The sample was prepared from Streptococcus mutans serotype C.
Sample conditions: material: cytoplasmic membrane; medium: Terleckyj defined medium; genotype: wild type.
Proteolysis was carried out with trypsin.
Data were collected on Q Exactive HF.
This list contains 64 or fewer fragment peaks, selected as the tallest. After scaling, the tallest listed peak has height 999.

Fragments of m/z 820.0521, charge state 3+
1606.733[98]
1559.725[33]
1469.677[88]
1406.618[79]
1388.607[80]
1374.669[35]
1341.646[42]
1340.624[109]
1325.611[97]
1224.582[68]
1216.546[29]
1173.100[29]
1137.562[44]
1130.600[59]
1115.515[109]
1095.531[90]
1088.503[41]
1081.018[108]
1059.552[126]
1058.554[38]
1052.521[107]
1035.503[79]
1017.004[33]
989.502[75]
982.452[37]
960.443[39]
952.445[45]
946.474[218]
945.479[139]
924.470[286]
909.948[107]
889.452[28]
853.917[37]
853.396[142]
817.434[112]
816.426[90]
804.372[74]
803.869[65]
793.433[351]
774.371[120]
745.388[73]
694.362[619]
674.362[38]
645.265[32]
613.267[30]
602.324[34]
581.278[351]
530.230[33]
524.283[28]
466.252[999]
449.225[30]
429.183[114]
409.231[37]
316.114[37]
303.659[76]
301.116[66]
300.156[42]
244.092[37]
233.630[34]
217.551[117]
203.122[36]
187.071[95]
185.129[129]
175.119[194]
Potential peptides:
#1 EGLM[Oxidation]TTIHAYTGDQMVLDGPHR | very strong
Elemental formula: C104H164N30O35S2; Theoretical neutral mass: 2457.1417 Da; Precursor error: -2.9 ppm; Matched intensity: 58%; Cleavages seen: 13 of 21; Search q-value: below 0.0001; Precursor neutral mass: 2457.134 Da; Residues the ladder does not order: E1-G2, M4-H8, A9-Y10, G12-D13, P20-H21
Annotation: 466.252 is y4, 694.362 is y6, 793.433 is y7, 581.278 is y5, 924.470 is y8, 175.119 is y1, 429.183 is b4-18, 1115.515 is b10-18, 1052.521 is y9, 1325.611 is y12, 187.071 is b2, 1388.607 is b13-18, 1406.618 is b13, 1035.503 is y9-17, 1224.582 is y11, 301.116 is internal GDQ, 952.445 is b9-18, 300.156 is b3, 409.231 is y3, 244.092 is internal DQ, 233.630 is y4^2+, 530.230 is b5-18, 1559.725 is y14, 449.225 is y4-17